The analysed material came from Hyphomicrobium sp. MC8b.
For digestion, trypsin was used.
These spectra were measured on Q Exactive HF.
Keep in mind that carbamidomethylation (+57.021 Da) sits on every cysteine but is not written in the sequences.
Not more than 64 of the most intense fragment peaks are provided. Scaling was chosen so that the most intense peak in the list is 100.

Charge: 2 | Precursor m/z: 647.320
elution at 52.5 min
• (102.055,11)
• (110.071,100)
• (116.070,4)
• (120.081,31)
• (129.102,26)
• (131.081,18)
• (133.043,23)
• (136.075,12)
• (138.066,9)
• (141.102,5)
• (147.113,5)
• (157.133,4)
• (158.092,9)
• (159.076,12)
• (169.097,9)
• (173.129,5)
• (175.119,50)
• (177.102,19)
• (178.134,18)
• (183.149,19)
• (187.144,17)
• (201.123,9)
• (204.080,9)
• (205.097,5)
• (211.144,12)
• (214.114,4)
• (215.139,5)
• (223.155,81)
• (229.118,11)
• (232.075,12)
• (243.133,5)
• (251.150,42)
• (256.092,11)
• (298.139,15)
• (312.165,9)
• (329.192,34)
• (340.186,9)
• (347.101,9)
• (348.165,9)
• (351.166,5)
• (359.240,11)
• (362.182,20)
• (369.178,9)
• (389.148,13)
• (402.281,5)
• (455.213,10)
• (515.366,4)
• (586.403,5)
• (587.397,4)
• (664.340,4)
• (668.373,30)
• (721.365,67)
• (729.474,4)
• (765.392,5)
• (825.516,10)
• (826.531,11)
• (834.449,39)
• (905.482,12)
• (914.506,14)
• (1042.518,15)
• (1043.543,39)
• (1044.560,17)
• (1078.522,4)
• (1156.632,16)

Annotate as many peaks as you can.
133.043	imm. C(cam)
158.092	y1-NH3
175.119	y1
201.123	a2
229.118	b2
389.148	b3
664.340	y6
721.365	y7
834.449	y8
905.482	y9

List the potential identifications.
#1 LDCAIGTSGLMR, 0.99

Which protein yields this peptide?
Putative acyl-CoA dehydrogenase (SAMN04488557_3702, A0A1I7NV29, Hyphomicrobium facile), residues 323 to 334.

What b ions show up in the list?
b2 and b3.